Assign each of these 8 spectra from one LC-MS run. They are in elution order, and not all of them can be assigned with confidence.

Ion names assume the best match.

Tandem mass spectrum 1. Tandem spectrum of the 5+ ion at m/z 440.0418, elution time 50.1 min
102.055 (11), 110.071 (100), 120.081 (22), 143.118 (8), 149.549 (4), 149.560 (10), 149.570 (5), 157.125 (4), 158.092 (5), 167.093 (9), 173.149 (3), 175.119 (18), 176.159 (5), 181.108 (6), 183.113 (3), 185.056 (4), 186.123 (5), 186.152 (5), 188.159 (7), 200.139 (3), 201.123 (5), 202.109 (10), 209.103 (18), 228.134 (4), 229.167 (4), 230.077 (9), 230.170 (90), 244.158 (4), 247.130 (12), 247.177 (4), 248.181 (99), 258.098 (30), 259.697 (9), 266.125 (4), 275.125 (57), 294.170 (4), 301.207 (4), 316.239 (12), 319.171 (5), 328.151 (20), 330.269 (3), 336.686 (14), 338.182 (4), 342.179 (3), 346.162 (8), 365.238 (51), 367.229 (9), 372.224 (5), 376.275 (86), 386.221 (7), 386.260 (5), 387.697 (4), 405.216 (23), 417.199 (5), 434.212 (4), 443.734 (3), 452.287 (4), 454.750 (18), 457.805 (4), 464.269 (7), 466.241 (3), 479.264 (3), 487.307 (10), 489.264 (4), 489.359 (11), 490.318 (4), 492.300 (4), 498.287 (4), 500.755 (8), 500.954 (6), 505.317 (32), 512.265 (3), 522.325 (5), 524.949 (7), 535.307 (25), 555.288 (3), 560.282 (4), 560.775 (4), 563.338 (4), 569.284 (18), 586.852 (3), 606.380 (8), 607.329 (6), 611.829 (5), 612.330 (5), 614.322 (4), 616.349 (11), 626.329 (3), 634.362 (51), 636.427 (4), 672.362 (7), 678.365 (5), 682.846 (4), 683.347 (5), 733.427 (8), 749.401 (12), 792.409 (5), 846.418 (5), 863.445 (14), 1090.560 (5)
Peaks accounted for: 376.275: y1; 505.317: y2; 634.362: y3; 733.427: y4; 367.229: b1; 405.216: b5^2; 454.750: b6^2; 512.265: b7^2; 569.284: b8^2; 682.846: b10^2; 487.307: y2-H2O; 244.158: y2-H2O^2; 616.349: y3-H2O; 560.282: b8-H2O^2; 560.775: b8-NH3^2; 342.179: internal NLN; 102.055: Imm-E; 110.071: Imm-H; 230.170: tag ion; 683.347: b10^2 iso1
Match: (+229.16)-HHAAYVN(+0.98)NLNVVEEK(+229.16)
P(correct): 85%
Also possible: (+229.16)-HHAAYVNN(+0.98)LNVVEEK(+229.16) (prob. 15%)
Bond coverage: 10 of 14

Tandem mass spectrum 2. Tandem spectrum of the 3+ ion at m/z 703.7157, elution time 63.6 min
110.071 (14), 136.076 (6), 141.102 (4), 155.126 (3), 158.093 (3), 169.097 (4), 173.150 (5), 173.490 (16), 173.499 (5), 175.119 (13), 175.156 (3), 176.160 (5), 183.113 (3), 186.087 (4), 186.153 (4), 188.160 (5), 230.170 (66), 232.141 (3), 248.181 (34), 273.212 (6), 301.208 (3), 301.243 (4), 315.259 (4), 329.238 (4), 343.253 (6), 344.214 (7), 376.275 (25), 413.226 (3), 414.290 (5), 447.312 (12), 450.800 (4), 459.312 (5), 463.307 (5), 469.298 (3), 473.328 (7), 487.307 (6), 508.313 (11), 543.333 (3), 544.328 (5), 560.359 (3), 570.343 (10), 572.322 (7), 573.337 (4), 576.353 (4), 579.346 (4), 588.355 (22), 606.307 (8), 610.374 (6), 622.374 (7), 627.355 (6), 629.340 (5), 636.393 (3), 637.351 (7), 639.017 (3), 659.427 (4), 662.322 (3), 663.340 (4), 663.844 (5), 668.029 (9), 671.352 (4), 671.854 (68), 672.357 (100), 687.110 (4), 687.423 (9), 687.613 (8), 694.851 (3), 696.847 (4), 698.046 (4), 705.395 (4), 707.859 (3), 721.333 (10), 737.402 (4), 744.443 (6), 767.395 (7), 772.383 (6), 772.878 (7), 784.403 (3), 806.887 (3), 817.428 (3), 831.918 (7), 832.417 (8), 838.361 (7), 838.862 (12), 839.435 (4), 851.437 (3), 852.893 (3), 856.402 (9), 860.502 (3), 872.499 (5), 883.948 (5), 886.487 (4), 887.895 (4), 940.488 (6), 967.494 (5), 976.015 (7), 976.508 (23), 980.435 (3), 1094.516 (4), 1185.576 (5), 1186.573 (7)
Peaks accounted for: 376.275: y1; 447.312: y2; 576.353: y3; 705.395: y4; 1094.516: y7; 883.948: y11^2; 343.253: b1; 414.290: b2; 543.333: b3; 450.800: b4^2; 508.313: b5^2; 637.351: b7^2; 767.395: b9^2; 831.918: b10^2; 315.259: a1; 698.046: p-NH3^3; 230.170: tag ion; 832.417: b10^2 iso1
Match: (+229.16)-LAEK(+229.16)DEEMEQ(+0.98)AK(+229.16)
P(correct): 90%
Bond coverage: 10 of 11

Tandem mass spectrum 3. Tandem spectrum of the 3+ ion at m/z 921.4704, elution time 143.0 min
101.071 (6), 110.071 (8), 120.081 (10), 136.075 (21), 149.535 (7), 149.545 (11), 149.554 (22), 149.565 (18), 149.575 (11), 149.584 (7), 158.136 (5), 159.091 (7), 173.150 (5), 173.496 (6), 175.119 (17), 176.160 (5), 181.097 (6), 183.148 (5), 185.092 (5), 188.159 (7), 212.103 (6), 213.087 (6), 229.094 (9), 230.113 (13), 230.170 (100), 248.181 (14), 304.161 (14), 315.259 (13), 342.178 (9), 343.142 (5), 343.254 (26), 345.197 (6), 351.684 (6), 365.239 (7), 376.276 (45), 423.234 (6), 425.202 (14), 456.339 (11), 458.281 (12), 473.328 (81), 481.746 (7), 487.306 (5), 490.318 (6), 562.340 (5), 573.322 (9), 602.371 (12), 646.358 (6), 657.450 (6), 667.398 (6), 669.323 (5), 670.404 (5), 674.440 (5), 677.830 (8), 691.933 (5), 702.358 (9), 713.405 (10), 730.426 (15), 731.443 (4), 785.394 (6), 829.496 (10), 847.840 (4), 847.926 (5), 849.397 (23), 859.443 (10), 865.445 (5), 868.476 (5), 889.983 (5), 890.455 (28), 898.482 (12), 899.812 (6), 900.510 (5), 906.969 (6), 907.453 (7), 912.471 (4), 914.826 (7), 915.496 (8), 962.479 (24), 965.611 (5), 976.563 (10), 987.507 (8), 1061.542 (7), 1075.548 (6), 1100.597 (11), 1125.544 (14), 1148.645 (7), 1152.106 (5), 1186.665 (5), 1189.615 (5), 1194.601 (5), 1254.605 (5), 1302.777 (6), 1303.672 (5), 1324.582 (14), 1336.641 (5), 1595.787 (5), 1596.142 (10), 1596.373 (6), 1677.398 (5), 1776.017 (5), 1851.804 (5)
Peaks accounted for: 376.276: y1; 473.328: y2; 602.371: y3; 730.426: y4; 829.496: y5; 976.563: y6; 1148.645: y8; 573.322: b3; 702.358: b4; 849.397: b5; 962.479: b6; 1125.544: b7; 713.405: y4-NH3; 785.394: b5-CH4SO; 898.482: b6-CH4SO; 1061.542: b7-CH4SO; 1336.641: b9-H2O; 101.071: Imm-Q; 120.081: Imm-F; 136.075: Imm-Y; 230.170: tag ion
Match: (+229.16)-SQQEM(+15.99)LYQTQMTAFVQEPK(+229.16) via the M+1 peak
P(correct): 99%
Bond coverage: 12 of 18

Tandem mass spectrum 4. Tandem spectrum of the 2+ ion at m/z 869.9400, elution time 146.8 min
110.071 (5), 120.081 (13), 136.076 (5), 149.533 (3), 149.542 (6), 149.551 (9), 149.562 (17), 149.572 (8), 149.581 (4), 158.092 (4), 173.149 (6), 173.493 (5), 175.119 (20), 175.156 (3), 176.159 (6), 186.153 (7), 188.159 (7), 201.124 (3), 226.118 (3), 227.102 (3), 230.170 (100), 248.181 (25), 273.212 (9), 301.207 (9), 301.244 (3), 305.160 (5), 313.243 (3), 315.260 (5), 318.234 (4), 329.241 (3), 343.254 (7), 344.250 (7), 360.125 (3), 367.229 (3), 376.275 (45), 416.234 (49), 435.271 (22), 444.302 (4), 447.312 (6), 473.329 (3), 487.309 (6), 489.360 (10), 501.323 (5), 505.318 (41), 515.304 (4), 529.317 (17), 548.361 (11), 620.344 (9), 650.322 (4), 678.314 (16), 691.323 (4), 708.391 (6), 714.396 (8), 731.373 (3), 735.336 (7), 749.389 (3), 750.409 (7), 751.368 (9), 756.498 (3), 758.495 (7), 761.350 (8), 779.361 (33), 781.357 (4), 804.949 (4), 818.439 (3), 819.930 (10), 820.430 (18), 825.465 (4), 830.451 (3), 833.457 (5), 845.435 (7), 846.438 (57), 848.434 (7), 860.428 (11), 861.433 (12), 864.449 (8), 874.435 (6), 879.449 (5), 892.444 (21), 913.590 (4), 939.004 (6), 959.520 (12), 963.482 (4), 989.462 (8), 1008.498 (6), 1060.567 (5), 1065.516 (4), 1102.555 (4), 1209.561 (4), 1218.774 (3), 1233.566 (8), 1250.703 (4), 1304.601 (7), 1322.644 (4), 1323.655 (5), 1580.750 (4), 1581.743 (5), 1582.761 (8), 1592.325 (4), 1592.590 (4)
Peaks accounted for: 175.119: y1; 435.271: y3; 750.409: y6; 879.449: y7; 1008.498: y8; 515.304: b2; 731.373: b4; 860.428: b5; 989.462: b6; 1102.555: b7; 1304.601: b9; 158.092: y1-NH3; 305.160: y2-NH3; 487.309: a2; 861.433: p-NH3^2; 120.081: Imm-F; 230.170: tag ion
Match: (+229.16)-GK(+100.02)SEEELSDLFR
P(correct): 40%

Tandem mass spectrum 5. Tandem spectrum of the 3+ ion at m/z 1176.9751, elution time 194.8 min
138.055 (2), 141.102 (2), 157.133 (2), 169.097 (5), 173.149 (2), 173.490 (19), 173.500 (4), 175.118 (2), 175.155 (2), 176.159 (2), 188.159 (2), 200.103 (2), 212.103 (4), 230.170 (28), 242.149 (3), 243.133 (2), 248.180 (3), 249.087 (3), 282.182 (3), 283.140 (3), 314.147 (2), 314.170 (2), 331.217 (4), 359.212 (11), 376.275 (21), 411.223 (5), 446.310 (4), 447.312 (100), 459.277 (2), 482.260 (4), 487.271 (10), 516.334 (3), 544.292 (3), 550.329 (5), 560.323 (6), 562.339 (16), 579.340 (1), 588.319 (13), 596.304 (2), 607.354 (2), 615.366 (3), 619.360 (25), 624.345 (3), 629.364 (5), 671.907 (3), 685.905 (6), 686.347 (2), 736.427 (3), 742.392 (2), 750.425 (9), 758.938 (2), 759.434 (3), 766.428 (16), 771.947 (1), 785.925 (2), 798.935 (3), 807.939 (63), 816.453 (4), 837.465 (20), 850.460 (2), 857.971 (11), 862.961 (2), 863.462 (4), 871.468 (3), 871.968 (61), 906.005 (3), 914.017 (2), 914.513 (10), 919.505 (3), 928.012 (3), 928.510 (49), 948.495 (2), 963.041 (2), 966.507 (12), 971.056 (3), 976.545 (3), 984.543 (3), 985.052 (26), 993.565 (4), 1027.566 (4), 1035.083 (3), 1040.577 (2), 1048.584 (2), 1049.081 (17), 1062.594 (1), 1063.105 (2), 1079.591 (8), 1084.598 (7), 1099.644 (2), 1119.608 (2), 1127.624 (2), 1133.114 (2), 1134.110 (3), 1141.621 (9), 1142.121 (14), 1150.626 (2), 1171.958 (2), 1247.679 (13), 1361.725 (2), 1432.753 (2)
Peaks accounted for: 376.275: y1; 447.312: y2; 562.339: y3; 619.360: y4; 766.428: y5; 837.465: y6; 966.507: y7; 1079.591: y8; 1150.626: y9; 1247.679: y10; 624.345: y10^2; 1361.725: y11; 1432.753: y12; 359.212: b1; 487.271: b2; 588.319: b3; 742.392: b5; 1099.644: b6; 550.329: b6^2; 629.364: b8^2; 685.905: b9^2; 750.425: b10^2; 807.939: b11^2; 871.968: b12^2; 928.510: b13^2; 985.052: b14^2; 1049.081: b15^2; 1084.598: b16^2; 1141.621: b17^2; 948.495: y7-H2O; 798.935: b11-H2O^2; 862.961: b12-H2O^2; 863.462: b12-NH3^2; 919.505: b13-H2O^2; 976.545: b14-NH3^2; 1040.577: b15-NH3^2; 1133.114: b17-NH3^2; 331.217: a1; 459.277: a2; 560.323: a3; 141.102: internal PA-CO; 169.097: internal PA; 200.103: internal QA; 212.103: internal NP; 242.149: internal QI; 243.133: internal LE; 282.182: internal PAL; 283.140: internal ANP; 314.147: internal QAN; 314.170: internal ALE; 411.223: internal PALE; 482.260: internal PALEA; 516.334: internal K(+229.16)GT; 230.170: tag ion; 1142.121: b17^2 iso1
Match: (+229.16)-EQTPGK(+229.16)GTLEDQIIQANPALEAFGN(+0.98)AK(+229.16)
P(correct): 99%
Bond coverage: 24 of 26

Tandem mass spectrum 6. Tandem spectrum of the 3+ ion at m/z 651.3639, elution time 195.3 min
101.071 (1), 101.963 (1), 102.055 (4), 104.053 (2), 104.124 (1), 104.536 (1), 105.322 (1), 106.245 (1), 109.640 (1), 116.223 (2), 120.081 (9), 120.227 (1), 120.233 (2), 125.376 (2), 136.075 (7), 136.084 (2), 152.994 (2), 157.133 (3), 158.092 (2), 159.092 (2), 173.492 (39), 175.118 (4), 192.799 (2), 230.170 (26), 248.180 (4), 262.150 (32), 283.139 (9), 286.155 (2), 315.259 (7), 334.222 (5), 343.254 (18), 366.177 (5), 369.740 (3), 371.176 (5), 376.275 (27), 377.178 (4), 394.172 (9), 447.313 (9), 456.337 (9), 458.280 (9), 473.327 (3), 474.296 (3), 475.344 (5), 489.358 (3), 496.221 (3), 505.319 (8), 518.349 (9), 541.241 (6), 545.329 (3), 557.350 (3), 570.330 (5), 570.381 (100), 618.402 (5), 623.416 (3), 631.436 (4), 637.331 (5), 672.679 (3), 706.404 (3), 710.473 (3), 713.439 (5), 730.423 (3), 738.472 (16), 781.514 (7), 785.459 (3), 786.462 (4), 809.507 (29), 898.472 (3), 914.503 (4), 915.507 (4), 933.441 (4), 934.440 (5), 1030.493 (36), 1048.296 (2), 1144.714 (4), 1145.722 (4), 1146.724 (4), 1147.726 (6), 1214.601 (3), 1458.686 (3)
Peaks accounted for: 175.118: y1; 262.150: y2; 377.178: y3; 637.331: y5; 933.441: y8; 1030.493: y9; 343.254: b1; 456.337: b2; 570.381: b3; 738.472: b5; 809.507: b6; 158.092: y1-NH3; 315.259: a1; 710.473: a5; 781.514: a6; 283.139: internal NPA; 394.172: internal PE(-18.01)GQ; 541.241: internal PE(-18.01)GQF; 101.071: Imm-Q; 120.081: Imm-F; 230.170: tag ion; 934.440: y8 iso1
Match: (+229.16)-ILNPAAIPE(-18.01)GQFIDSR
P(correct): 85%
Bond coverage: 11 of 15

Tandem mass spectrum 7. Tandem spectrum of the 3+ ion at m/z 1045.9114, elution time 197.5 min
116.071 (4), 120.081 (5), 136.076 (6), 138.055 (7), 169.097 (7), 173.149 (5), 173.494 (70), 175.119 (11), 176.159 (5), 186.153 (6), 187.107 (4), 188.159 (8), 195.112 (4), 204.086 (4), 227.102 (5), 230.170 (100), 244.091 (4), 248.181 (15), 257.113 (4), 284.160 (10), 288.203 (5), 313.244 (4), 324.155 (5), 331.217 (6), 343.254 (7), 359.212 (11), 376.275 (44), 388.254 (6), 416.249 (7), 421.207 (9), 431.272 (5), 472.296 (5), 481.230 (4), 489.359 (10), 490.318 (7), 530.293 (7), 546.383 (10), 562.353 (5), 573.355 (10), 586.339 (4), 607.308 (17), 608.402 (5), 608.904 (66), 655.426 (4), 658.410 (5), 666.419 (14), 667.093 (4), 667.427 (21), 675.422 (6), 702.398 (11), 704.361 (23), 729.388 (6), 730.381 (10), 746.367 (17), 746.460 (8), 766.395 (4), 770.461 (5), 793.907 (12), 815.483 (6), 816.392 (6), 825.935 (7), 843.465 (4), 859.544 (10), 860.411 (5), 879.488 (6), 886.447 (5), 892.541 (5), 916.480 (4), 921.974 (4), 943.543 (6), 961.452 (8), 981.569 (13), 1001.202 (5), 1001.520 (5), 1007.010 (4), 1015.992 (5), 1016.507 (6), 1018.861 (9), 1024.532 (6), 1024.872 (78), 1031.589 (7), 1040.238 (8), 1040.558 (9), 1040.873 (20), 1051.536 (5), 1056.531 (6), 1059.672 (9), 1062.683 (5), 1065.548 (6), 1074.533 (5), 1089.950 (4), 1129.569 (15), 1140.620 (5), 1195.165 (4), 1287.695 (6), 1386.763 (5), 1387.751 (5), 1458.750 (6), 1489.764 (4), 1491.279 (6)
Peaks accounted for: 376.275: y1; 489.359: y2; 546.383: y3; 675.422: y4; 746.460: y5; 859.544: y6; 608.904: y7^2; 666.419: y8^2; 416.249: b1; 530.293: b2; 746.367: b4; 860.411: b5; 961.452: b6; 1074.533: b7; 943.543: y13-NH3^2; 1056.531: b7-H2O; 388.254: a1; 230.170: tag ion
Match: (+229.16)-WNTDNTLGTEISLEN(+0.98)K(+229.16)LAEGLK(+229.16) via the M+1 peak
P(correct): 90%
Bond coverage: 14 of 21

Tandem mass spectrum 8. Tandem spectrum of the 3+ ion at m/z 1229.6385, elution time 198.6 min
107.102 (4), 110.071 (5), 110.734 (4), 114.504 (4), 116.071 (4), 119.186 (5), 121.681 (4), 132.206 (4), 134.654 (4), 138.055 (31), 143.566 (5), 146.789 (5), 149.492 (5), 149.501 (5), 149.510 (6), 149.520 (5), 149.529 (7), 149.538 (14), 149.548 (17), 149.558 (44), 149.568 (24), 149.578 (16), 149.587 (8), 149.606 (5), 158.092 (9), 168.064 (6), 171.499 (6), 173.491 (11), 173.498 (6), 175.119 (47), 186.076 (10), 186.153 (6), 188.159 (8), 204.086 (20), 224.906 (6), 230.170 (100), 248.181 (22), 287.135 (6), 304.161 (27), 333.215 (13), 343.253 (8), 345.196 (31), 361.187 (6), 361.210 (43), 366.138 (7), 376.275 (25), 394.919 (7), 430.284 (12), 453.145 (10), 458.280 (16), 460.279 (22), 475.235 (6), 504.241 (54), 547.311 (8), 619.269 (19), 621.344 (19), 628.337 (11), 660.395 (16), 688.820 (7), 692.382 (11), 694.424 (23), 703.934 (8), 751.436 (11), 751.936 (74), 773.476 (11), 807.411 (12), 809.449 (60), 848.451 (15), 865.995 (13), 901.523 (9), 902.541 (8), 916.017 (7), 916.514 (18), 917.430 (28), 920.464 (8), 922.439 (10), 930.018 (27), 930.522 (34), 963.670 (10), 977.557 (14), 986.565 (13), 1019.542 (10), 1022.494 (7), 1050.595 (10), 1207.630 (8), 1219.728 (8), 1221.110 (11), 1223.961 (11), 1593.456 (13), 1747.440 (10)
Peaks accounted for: 175.119: y1; 304.161: y2; 504.241: y4; 619.269: y5; 917.430: y8; 361.210: b1; 460.279: b2; 547.311: b3; 660.395: b4; 773.476: b5; 694.424: b8^2; 751.936: b9^2; 809.449: b10^2; 865.995: b11^2; 930.018: b12^2; 986.565: b13^2; 1050.595: b14^2; 158.092: y1-NH3; 287.135: y2-NH3; 977.557: b13-H2O^2; 333.215: a1; 1223.961: p-NH3^3; 230.170: tag ion; 930.522: b12^2 iso1
Match: (+229.16)-MVSLLQEK(+229.16)N(+0.98)DLQLQVQAEQDNLADAEER
P(correct): 98%
Bond coverage: 17 of 27

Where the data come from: Biological source: Sus scrofa domesticus. Experimental condition: strain: Large White; material: myocardial tissue. Digestion was done with trypsin. The instrument was Orbitrap Fusion, and the fragmentation method was HCD.